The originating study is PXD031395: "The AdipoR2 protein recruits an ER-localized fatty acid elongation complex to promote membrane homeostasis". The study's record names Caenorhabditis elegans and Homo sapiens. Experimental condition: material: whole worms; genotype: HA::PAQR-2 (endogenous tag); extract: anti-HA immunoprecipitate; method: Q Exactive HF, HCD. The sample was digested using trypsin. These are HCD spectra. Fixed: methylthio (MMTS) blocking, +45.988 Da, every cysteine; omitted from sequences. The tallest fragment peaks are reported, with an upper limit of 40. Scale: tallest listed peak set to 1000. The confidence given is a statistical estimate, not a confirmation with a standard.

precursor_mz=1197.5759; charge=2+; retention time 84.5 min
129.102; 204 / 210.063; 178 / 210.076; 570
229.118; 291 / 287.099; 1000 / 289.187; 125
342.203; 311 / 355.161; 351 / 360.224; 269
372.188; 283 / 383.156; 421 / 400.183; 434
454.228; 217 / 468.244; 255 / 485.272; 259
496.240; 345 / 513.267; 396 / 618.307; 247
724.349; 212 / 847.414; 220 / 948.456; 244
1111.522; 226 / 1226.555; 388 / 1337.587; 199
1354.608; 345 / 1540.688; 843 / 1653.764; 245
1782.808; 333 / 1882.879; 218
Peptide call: GNDLLVEIWQDYTTQEEAAAK
Match probability: 99%
PTMs: none | Calculated monoisotopic mass: 2393.1387 Da | Precursor mass error: -0.6 ppm | Matched intensity: 81% | Backbone bonds with an ion: 14 of 20 | Observed mass: 2393.137 Da | Order taken from the database: G1-D3, T14-Q15, A19-K21
Peak identities:
y3 289.19
y4 360.22
y6 618.31
y8 847.41
y9 948.46
y10 1111.52
y11 1226.56
y12 1354.61
y13 1540.69
y14 1653.76
y15 1782.81
b3 287.10
b4 400.18
b5 513.27
y1-H2O 129.10
y12-NH3 1337.59
b4-NH3 383.16
b5-NH3 496.24
b7-NH3 724.35
a4 372.19
a5 485.27
internal-DL 229.12
internal-DLL 342.20